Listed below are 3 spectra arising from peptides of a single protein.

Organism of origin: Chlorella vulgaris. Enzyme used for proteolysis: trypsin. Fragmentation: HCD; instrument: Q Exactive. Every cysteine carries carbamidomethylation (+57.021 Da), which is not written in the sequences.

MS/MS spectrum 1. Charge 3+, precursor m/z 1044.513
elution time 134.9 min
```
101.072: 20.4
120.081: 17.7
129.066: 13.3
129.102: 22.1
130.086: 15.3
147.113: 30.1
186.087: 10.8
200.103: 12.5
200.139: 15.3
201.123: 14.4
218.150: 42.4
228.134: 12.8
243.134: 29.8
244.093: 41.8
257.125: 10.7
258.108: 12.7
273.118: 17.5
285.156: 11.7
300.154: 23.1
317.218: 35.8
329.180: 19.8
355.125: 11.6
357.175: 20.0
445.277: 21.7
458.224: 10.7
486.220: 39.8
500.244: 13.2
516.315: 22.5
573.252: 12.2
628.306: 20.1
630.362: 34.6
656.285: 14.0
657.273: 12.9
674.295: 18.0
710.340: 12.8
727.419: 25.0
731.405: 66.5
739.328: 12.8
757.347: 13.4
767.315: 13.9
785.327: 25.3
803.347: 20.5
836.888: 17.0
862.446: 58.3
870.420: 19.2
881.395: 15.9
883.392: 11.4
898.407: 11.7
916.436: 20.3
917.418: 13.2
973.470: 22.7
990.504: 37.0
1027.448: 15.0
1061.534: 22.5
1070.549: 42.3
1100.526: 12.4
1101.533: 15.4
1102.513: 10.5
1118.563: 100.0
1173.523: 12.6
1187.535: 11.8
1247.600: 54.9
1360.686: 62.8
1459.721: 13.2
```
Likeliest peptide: GADLESTELEGANLSNAVLEGAQMTNAQVAK, probability 99%
Ions assigned: 101.072 is a2, 129.066 is b2, 129.102 is y1-H2O, 130.086 is y1-NH3, 147.113 is y1, 186.087 is int AN, 200.103 is int AQ, 200.139 is y2-H2O, 201.123 is y2-NH3, 218.150 is y2, 228.134 is int NL, 243.134 is int LE, 244.093 is b3, 257.125 is int GAQ, 258.108 is int EGA, 273.118 is int SNA, 285.156 is int NAV, 300.154 is int ADL, 317.218 is y3, 329.180 is a4, 357.175 is b4, 445.277 is y4, 458.224 is a5, 486.220 is b5, 516.315 is y5, 573.252 is b6, 630.362 is y6, 656.285 is b7-H2O, 674.295 is b7, 731.405 is y7, 785.327 is b8-H2O, 803.347 is b8, 862.446 is y8, 898.407 is b9-H2O, 916.436 is b9, 973.470 is y9-NH3, 990.504 is y9, 1027.448 is b10-H2O, 1061.534 is y10, 1101.533 is y11-NH3, 1118.563 is y11, 1173.523 is b12, 1247.600 is y12, 1360.686 is y13

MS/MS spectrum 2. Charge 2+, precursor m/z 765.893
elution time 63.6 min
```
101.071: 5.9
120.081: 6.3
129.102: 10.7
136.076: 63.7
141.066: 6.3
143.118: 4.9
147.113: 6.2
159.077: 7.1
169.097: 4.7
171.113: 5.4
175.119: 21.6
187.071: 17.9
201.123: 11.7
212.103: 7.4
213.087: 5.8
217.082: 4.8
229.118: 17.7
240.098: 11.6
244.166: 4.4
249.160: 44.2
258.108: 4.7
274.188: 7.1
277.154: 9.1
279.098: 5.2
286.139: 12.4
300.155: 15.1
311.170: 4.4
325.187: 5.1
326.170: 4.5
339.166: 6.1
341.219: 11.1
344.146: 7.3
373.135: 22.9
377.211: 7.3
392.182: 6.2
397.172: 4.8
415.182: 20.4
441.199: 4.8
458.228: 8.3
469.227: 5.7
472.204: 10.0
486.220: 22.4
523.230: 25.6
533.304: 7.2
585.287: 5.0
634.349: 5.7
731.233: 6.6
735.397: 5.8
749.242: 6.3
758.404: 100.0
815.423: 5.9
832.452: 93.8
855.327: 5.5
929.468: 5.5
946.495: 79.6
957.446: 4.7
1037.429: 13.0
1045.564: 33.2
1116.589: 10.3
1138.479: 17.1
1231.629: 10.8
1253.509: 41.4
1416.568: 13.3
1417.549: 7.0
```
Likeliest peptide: ADIDAVNPTTGVTTR, probability 99%
Ions assigned: 159.077 is a2, 175.119 is y1, 187.071 is b2, 286.139 is int DAV, 300.155 is b3, 311.170 is int VNP, 344.146 is int DID, 377.211 is y3, 397.172 is b4-H2O, 415.182 is b4, 486.220 is b5, 533.304 is y5, 585.287 is b6, 634.349 is y6, 735.397 is y7, 815.423 is y8-NH3, 832.452 is y8, 929.468 is y9-NH3, 946.495 is y9, 1045.564 is y10, 1231.629 is y12

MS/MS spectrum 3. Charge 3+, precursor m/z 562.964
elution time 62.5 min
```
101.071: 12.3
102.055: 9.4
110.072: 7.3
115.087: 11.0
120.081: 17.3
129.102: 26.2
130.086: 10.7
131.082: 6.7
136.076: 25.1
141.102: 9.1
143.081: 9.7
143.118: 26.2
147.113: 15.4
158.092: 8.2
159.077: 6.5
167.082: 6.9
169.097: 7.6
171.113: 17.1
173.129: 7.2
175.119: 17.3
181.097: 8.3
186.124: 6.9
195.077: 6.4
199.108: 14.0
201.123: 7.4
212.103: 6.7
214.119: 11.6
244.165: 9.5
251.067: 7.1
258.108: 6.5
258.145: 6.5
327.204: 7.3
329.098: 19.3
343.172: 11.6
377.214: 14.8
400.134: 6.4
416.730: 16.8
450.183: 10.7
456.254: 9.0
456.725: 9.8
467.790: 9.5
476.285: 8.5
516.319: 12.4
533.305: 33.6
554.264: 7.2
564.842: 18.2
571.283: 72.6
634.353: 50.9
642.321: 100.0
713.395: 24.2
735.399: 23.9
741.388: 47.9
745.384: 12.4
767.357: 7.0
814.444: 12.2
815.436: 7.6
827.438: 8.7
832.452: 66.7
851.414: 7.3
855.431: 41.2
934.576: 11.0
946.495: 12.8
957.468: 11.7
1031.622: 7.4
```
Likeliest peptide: RADIDAVNPTTGVTTR, probability 99%
Ions assigned: 131.082 is int TG-CO, 143.118 is int AV-CO, 158.092 is y1-NH3, 159.077 is int TG, 171.113 is int AV, 173.129 is int VT-CO, 175.119 is y1, 181.097 is int PT-H2O, 186.124 is int VN-CO, 199.108 is int PT, 201.123 is int VT, 212.103 is int NP, 214.119 is int VN, 258.145 is int TGV, 343.172 is b3, 377.214 is y3, 416.730 is y8(2+), 456.254 is b4, 476.285 is y4, 533.305 is y5, 571.283 is b5, 634.353 is y6, 642.321 is b6, 713.395 is a7, 735.399 is y7, 741.388 is b7, 814.444 is y8-H2O, 827.438 is a8, 832.452 is y8, 855.431 is b8, 946.495 is y9

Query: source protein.
Uncharacterized protein (D9Q98_006680, A0A9D4TKM9).

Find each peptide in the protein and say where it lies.
GADLESTELEGANLSNAVLEGAQMTNAQVAK (131-161), RADIDAVNPTTGVTTR (186-201), ADIDAVNPTTGVTTR (187-201).

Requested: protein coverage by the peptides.
Coverage: 47 of 207 residues, 23%.